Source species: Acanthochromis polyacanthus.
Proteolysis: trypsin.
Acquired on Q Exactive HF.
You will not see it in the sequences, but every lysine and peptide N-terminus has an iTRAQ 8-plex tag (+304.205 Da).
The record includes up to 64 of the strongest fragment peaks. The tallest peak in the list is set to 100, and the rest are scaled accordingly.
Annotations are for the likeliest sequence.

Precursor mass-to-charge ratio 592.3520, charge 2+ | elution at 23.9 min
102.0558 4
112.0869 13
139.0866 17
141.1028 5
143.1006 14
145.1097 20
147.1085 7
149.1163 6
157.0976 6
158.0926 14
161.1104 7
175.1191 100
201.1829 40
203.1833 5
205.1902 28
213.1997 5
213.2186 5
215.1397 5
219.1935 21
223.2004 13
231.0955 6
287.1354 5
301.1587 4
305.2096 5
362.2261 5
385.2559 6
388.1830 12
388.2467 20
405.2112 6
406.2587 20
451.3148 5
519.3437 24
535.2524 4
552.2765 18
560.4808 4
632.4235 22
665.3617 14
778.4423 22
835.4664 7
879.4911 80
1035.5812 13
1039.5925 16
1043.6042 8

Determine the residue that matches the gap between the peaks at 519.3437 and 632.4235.
Gap 113.0798: leucine or isoleucine (L/I), residue mass 113.0841.

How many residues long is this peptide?
7 amino acid residues.

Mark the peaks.
102.0558 Imm-E, 112.0869 Imm-R-NH3, 158.0926 y1-NH3, 175.1191 y1, 287.1354 y2-NH3, 305.2096 tag ion, 388.1830 y3-NH3, 405.2112 y3, 406.2587 b1, 519.3437 b2, 535.2524 y4-NH3, 552.2765 y4, 632.4235 b3, 665.3617 y5, 778.4423 y6

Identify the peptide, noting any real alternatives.
TLIFTER, probability 99%

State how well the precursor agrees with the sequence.
Since the calculated m/z is 592.3530, the error works out to -1.8 ppm.